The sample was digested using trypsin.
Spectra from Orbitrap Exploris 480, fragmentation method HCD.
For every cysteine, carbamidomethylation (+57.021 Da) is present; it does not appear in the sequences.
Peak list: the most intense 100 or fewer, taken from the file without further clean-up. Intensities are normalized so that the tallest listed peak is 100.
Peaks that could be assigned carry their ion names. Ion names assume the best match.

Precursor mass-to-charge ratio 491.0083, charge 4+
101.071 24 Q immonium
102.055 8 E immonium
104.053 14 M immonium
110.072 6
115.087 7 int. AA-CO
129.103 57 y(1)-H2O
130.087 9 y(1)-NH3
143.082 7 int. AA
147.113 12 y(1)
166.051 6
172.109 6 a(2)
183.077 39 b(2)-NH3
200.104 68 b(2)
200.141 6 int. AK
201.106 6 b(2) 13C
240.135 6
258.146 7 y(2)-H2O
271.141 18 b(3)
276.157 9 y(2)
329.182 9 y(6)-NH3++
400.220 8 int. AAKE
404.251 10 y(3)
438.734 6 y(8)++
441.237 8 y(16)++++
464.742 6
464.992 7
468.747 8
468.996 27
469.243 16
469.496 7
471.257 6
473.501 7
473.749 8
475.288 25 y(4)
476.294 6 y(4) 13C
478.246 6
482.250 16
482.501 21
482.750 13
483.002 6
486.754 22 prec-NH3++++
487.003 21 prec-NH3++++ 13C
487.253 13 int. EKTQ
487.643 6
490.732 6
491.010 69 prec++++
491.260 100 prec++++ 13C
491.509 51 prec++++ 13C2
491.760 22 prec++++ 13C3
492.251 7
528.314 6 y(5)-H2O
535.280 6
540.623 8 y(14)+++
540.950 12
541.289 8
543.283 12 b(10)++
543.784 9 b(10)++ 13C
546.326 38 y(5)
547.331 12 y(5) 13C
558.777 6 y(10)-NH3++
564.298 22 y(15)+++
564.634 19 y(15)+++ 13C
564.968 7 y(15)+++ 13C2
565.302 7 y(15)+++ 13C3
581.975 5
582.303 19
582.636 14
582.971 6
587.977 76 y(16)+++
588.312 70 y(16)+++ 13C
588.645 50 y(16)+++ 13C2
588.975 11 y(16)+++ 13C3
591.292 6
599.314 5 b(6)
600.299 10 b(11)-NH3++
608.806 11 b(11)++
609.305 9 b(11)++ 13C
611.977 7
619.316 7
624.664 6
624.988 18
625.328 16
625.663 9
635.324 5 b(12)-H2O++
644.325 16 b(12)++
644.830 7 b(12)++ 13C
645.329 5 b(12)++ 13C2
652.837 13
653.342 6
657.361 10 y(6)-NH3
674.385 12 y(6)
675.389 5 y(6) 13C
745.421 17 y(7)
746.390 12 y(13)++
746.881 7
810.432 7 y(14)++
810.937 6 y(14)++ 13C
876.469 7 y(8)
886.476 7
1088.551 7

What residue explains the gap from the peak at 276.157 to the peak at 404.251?
Difference 128.094, in line with lysine (K) (residue mass 128.095).

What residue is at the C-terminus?
Lysine (K).

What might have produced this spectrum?
AQAAKEKTQEMAQAAKEK - 99%